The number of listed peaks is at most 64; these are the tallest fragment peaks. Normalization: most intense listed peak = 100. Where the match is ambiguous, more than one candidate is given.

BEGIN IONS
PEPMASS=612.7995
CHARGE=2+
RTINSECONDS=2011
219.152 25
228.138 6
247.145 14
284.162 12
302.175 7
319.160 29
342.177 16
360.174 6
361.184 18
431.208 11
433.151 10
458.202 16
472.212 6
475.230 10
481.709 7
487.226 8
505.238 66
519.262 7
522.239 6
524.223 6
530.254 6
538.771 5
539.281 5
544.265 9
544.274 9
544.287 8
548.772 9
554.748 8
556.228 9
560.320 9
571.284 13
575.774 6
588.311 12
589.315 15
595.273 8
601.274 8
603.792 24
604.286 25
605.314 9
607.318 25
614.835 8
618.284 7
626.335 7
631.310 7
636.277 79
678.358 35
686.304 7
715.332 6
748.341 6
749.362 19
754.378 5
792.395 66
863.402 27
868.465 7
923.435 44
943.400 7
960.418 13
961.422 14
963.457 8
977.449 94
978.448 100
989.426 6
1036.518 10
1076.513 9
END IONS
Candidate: STLMNAFVGER - strong
Modified residues: none
Theoretical neutral mass: 1223.5969 Da
Error: -10.1 ppm
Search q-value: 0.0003
Marked peaks: y7 at 792.395; y8 at 923.435; y6 at 678.358; y5 at 607.318; precursor-NH3++ at 604.286; precursor-H2O++ at 603.792; y3 at 361.184; y5-H2O at 589.315; b3-H2O at 284.162; y9 at 1036.518; b6-NH3 at 601.274; b3 at 302.175; b6 at 618.284; b7-NH3 at 748.341
Probably mixed in: FVNNLMWDGK, 2+, precursor 612.30. Ions: b2 at 247.145; y3 at 319.160; b4 at 475.230; y4 at 505.238; b5 at 588.311; y5 at 636.277; y6 at 749.362; y7 at 863.402; y8 at 977.449; y9 at 1076.513

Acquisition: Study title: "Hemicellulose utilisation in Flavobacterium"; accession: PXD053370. Organism: Flavobacterium sp. F52. Sample conditions: material: whole cells; medium: minimal A medium with glucose. Digested with trypsin. Data were collected on Orbitrap Fusion.